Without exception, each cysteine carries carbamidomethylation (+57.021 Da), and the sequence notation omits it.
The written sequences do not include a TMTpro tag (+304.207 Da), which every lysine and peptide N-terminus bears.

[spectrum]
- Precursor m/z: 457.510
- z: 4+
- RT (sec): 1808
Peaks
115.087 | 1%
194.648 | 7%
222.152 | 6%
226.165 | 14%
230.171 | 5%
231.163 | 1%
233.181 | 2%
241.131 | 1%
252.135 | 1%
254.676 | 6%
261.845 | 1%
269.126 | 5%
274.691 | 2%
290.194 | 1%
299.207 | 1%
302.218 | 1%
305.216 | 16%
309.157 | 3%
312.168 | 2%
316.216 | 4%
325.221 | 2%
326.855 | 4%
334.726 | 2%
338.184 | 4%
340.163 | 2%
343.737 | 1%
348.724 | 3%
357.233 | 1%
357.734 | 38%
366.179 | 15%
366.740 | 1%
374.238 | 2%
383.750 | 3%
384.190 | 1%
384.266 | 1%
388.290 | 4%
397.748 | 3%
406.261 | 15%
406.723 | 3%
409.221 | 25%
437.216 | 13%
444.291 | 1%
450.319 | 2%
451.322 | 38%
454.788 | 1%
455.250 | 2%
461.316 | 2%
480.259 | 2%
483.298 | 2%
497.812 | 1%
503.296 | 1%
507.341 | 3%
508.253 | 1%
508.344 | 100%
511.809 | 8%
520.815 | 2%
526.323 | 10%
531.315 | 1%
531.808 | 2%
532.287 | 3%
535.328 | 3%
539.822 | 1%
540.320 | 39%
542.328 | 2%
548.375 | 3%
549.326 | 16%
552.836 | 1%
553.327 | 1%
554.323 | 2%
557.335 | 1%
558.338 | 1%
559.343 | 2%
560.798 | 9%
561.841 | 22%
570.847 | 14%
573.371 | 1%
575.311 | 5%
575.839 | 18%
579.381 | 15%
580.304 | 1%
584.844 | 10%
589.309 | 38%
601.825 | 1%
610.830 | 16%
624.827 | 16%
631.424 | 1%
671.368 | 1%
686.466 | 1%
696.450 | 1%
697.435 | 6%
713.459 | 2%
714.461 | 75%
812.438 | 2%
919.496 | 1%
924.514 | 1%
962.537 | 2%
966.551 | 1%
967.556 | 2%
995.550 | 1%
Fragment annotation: 451.32 -> y1 +K, 226.17 -> y1^2, 508.34 -> y2 +G, 254.68 -> y2^2, 579.38 -> y3 +A, 290.19 -> y3^2, 461.32 -> b1 +R, 231.16 -> b1^2, 631.42 -> b3 +LG, 316.22 -> b3^2, 812.44 -> b4 +T[Phospho], 406.72 -> b4^2, 455.25 -> b5^2 +P, 532.29 -> b7^2 +PG, 560.80 -> b8^2 +G, 589.31 -> b9^2 +G, 624.83 -> b10^2 +A, 714.46 -> b4-H3PO4, 357.73 -> b4-H3PO4^2, 406.26 -> b5-H3PO4^2, 454.79 -> b6-H3PO4^2, 483.30 -> b7-H3PO4^2, 511.81 -> b8-H3PO4^2, 540.32 -> b9-H3PO4^2, 580.30 -> b9-H2O^2, 575.84 -> b10-H3PO4^2, 252.14 -> internal PPG, 269.13 -> internal PGGG, 309.16 -> internal PPGG, 340.16 -> internal PGGGA, 366.18 -> internal PPGGG, 437.22 -> internal PPGGGA, 305.22 -> whole tag
Ranked matches:
1. RLGT[Phospho]PPGGGAAGK, probability 99%
Modified residues: phosphorylation on T4
Chemical formula: C64[13C]14H134N19[15N]4O24P
Matched intensity: 68%
Backbone bonds with an ion: 10 of 12
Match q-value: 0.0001
From protein: Potassium/sodium hyperpolarization-activated cyclic nucleotide-gated channel 1 (Hcn1, O88704)
Location: 36-48
Species: Mus musculus
Order taken from the database: L2-G3, P6-G7

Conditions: Source organism: Mus musculus. Proteins were cut into peptides with trypsin. The fragmentation method was HCD.